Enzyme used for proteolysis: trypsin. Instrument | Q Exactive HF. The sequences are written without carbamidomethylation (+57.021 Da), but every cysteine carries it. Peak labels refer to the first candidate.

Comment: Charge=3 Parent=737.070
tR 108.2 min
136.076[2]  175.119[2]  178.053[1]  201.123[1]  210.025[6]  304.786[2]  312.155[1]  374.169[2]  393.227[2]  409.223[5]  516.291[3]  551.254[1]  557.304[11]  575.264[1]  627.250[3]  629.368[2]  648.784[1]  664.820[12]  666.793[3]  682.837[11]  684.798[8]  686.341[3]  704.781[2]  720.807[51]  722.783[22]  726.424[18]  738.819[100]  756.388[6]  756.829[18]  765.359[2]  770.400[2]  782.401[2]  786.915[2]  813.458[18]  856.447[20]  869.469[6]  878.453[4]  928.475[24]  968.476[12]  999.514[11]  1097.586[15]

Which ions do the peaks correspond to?
175.119	y1 +R
516.291	y5
629.368	y6 +L
726.424	y7 +P
813.458	y8 +S
928.475	y9 +D
999.514	y10 +A
756.388	b7
869.469	b8 +L
1097.586	b10 +VE
782.401	b15-NH3^2

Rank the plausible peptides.
VLDKEGNLVELADSPLAGNVR, 0.90

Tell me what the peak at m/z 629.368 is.
The m/z 629.368 peak is y6, meaning the last 6 residues (LAGNVR), charge 1+.

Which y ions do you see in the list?
y1, y5, y6, y7, y8, y9 and y10.